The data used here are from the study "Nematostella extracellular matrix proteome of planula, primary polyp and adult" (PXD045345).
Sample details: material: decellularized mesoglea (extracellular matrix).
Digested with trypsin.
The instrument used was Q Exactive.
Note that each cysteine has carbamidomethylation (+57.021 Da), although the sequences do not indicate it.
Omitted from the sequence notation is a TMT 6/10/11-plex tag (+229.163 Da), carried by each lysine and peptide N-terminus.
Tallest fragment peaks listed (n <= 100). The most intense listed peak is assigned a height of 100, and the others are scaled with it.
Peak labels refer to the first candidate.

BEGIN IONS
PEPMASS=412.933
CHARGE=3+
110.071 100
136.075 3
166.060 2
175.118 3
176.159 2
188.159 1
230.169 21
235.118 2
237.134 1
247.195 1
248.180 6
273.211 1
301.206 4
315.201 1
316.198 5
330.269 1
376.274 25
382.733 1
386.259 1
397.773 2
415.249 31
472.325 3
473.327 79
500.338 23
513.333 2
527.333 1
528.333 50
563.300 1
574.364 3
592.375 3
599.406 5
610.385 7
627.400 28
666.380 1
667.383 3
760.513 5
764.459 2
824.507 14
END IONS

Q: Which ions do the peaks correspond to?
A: {"y1": 376.274, "y2": 473.327, "y3": 610.385, "b1": 301.206, "b2": 415.249, "b3": 528.333, "b4": 627.400, "b5": 764.459, "b5^2+": 382.733, "y3-18": 592.375, "a1": 273.211, "a3": 500.338, "a4": 599.406, "int HP": 235.118, "int VH": 237.134, "immonium H": 110.071, "cleaved tag": 230.169}

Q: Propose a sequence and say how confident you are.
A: ANIVHPK (confidence 0.99)

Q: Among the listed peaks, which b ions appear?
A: b1, b2, b3, b4 and b5.

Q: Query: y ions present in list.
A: y1, y2 and y3.

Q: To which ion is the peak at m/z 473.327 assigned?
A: The peak at m/z 473.327 is y2: the last 2 residues (PK), charge 1+.

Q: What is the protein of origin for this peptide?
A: Large ribosomal subunit protein mL37 (NEMVEDRAFT_v1g243827, A7S9U0), residues 48 to 54.